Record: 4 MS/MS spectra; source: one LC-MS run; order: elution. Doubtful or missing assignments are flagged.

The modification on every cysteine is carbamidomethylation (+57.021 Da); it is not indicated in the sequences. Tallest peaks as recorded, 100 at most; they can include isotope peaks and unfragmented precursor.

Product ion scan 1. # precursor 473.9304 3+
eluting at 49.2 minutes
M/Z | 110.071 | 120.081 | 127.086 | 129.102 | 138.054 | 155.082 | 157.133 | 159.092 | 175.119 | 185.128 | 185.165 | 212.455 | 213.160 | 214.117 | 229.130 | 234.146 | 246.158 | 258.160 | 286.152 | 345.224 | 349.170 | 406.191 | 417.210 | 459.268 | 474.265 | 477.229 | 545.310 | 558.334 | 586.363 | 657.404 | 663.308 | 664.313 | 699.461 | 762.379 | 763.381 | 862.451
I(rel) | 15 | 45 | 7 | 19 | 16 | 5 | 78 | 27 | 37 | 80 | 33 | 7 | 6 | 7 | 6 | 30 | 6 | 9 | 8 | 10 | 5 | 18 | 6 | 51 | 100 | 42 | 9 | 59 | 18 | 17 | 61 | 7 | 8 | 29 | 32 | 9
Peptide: AM[Oxidation]KPTAFVVNVAR - 0.99
Modified residues: oxidation on M2; Molecular formula: C63H106N18O17S; Calculated mass: 1418.7704 Da; Share of listed intensity explained: 30%; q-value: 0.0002
Labelled peaks:
120.081 → Imm-F
155.082 → b2-CH4SO+
175.119 → y1+
229.130 → y2-NH3+
246.158 → y2+
345.224 → y3+
459.268 → y4+
558.334 → y5+
657.404 → y6+
763.381 → b7+
862.451 → b8+
Further peaks fit a co-eluting peptide: ALVWAGDSK/2 at m/z 473.75, with b2+ 185.128, y2+ 234.146, y3+ 349.170, y4+ 406.191, y5+ 477.229, y6+ 663.308, y7+ 762.379

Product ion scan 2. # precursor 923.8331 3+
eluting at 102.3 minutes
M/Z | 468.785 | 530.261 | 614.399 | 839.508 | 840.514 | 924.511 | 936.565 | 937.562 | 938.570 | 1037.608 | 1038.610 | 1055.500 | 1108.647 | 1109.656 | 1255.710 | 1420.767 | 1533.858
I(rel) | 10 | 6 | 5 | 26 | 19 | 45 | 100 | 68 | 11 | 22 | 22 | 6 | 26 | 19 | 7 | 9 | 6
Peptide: AVSTQAATLAHVSNYFATPPQLALAAR - 0.60
Labelled peaks:
468.785 → y9++
614.399 → y6+
839.508 → y8+
840.514 → y8+ isotope
936.565 → y9+
937.562 → y9+ isotope
938.570 → y9+ 2nd isotope
1037.608 → y10+
1038.610 → y10+ isotope
1108.647 → y11+
1109.656 → y11+ isotope
1255.710 → y12+

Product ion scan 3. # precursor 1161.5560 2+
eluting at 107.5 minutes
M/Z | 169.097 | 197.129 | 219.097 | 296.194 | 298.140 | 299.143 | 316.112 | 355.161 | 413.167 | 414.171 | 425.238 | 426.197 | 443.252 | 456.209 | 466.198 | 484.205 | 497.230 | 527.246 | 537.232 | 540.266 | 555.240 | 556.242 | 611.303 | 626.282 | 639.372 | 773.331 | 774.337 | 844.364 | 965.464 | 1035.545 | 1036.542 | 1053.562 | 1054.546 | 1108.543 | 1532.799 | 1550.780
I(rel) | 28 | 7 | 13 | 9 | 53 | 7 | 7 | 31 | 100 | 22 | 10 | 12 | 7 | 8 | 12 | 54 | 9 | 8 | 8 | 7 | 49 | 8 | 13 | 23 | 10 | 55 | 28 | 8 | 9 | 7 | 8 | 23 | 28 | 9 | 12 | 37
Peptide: LSLEPVLDDAPAADAAPAEDAAAE - 0.90
Modified residues: none; Molecular formula: C99H156N24O40; Calculated mass: 2321.0911 Da; Share of listed intensity explained: 73%; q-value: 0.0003
Labelled peaks:
219.097 → y2+
296.194 → b3-H2O+
298.140 → int(PAE)
299.143 → int(PAE) isotope
316.112 → int(AED)
355.161 → int(DAPA)
413.167 → int(PAED)
414.171 → int(PAED) isotope
425.238 → b4-H2O+
426.197 → int(PAADA)
443.252 → b4+
484.205 → int(PAEDA)
540.266 → int(PVLDD)
555.240 → int(PAEDAA)
556.242 → int(PAEDAA) isotope
611.303 → int(PVLDDA)
639.372 → b6+
773.331 → y8+
774.337 → y8+ isotope
844.364 → y9+
1035.545 → b10-H2O+
1036.542 → b10-H2O+ isotope
1053.562 → b10+

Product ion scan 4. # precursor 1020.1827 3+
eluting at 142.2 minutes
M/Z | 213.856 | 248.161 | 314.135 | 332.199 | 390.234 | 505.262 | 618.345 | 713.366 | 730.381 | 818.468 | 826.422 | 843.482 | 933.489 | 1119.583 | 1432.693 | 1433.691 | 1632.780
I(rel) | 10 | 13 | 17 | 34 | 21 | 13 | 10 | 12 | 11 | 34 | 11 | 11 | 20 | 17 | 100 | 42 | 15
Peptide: ALFVNNALLDQAGVEAPTDWDSLLDAATK - 0.90
Modified residues: none; Molecular formula: C136H212N34O46; Calculated mass: 3057.5295 Da; Share of listed intensity explained: 95%; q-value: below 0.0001
Labelled peaks:
248.161 → y2+
314.135 → int(PTD)
332.199 → b3+
390.234 → y4+
505.262 → y5+
618.345 → y6+
713.366 → b7-NH3+
730.381 → b7+
818.468 → y8+
843.482 → b8+
933.489 → y9+
1119.583 → y10+
1432.693 → y13+
1433.691 → y13+ isotope
1632.780 → y15+

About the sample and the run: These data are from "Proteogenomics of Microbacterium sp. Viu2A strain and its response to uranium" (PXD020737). Derived from Microbacterium sp. Recorded for this sample: strain: Viu2A. Cleavage enzyme: trypsin. Data acquired on Q Exactive HF.